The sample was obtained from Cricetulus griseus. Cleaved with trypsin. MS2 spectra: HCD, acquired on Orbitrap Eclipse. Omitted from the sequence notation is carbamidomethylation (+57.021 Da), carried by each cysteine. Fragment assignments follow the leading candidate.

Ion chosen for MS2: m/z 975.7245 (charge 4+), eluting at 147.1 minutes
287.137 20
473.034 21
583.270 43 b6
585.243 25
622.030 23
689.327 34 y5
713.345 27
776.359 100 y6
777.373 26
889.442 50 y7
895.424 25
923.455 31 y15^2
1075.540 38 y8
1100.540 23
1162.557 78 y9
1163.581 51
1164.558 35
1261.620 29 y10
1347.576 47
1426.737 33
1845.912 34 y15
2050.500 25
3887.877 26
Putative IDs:
1) GGEEPLPEGLFWLLVTGQMPTEEQVSWLSQEWAR, probability 0.60
Neutral mass: 3898.869 Da